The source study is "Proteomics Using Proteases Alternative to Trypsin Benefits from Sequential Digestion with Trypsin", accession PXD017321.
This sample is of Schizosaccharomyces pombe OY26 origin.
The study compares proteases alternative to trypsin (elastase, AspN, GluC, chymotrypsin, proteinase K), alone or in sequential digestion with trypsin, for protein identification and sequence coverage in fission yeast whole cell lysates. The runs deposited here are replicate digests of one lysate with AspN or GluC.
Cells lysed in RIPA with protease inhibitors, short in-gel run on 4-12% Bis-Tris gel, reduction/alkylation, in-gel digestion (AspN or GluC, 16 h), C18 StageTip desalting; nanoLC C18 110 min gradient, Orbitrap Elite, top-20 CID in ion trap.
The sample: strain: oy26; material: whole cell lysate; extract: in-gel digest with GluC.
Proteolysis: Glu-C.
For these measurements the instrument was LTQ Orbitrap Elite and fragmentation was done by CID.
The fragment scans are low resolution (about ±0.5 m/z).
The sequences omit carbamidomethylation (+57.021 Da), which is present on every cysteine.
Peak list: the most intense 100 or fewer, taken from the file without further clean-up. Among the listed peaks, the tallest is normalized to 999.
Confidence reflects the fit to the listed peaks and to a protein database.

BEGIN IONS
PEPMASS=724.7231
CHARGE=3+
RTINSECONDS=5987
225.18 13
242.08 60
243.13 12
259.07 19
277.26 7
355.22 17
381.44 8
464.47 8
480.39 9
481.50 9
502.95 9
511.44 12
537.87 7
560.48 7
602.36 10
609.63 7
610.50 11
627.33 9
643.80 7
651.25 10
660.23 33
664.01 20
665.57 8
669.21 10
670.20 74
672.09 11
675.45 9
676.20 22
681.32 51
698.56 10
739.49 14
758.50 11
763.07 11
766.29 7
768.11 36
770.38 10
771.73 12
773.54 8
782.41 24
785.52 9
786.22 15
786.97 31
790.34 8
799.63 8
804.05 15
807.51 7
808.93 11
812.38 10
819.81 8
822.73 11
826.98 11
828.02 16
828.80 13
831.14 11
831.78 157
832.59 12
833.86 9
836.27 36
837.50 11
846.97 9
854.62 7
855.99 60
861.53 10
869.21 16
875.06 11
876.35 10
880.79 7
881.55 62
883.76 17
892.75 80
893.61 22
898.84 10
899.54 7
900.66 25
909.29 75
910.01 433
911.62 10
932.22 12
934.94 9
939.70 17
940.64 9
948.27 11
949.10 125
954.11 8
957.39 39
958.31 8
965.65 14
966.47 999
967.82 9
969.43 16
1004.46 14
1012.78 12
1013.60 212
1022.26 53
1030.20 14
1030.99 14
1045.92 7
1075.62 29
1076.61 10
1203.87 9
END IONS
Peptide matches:
- LQIGVVEDDKPFRVLSVEE 99%
Modifications: none
Theoretical neutral mass: 2171.1474 Da
Precursor mass error: +0.0 ppm
Matched intensity: 37%
Backbone bonds with an ion: 4 of 18
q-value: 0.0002
Protein's organism: Schizosaccharomyces pombe
Observed mass: 2171.147 Da
Order not fixed by the main ion series: L1-Q2, I3-V5, V6-D8, D9-K10, P11-E19
Assigned peaks: 242.08 [b2]; 660.23 [y11²⁺]; 831.78 [y14²⁺]; 900.66 [y16-H2O²⁺]; 966.47 [y17²⁺]; 1075.62 [y9]; 1076.61 [y9 13C]